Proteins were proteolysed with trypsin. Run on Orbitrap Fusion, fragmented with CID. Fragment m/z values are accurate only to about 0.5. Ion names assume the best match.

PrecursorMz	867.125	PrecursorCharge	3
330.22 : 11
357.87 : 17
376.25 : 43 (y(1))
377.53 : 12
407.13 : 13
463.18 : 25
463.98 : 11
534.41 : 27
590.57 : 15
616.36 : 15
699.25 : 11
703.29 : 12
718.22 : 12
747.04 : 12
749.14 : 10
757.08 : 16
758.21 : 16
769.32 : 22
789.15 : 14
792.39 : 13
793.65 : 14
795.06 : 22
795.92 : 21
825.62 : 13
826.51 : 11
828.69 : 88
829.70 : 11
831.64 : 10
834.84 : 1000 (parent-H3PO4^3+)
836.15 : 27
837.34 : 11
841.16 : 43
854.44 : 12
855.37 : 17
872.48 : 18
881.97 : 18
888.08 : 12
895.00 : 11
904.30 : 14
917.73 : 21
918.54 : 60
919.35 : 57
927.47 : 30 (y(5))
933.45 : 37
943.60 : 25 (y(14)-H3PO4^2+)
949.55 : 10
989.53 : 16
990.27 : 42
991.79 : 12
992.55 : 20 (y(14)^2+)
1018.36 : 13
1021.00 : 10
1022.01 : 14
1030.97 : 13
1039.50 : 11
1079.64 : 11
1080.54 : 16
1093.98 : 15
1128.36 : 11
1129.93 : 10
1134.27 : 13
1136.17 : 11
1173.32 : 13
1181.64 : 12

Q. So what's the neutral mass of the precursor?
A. First m/z − 1.00728, then × 3: 2598.353 Da.

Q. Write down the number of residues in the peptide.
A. Its length is 17 residues.

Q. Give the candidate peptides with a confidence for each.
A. [TMT6plex]-LC[Carbamidomethyl]LPYIPQLTDEDRLS[Phospho]K[TMT6plex]
Estimated probability: 90%
Alternative assignments: [TMT6plex]-LC[Carbamidomethyl]LPYIPQLT[Phospho]DEDRLSK[TMT6plex] - 5%

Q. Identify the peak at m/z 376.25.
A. m/z 376.25: y(1), the last residue (K), charge 1+.